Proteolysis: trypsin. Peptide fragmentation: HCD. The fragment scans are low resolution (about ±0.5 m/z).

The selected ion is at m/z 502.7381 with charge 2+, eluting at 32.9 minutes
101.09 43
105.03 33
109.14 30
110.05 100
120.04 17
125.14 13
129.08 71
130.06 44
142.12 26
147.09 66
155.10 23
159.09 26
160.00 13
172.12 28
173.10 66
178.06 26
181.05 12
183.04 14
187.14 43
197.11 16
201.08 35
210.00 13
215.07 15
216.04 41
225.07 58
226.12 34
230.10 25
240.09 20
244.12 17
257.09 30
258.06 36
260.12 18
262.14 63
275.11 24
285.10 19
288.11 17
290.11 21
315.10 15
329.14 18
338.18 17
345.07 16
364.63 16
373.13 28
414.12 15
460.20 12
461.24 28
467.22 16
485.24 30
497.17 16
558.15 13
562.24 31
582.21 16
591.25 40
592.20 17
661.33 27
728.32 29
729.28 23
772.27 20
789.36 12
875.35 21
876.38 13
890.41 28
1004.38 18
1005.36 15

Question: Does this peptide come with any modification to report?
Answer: No reportable modification.

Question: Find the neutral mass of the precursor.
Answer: Evaluating 2 × (m/z − 1.00728) gives 1003.462 Da.

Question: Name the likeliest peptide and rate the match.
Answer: EFHSLEDK
Confidence: 0.98
Not ruled out: none close

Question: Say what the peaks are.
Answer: 110.05 = imm(H) | 120.04 = imm(F) | 129.08 = y1-H2O | 147.09 = y1 | 262.14 = y2 | 364.63 = y6++ | 373.13 = y3-H2O | 414.12 = b3 | 591.25 = y5 | 592.20 = y5 isotope | 728.32 = y6 | 875.35 = y7 | 876.38 = y7 isotope

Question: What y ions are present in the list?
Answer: y1, y2, y5, y6 and y7.

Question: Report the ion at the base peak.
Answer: The ion at m/z 110.05 is imm(H), corresponding to the immonium ion of histidine.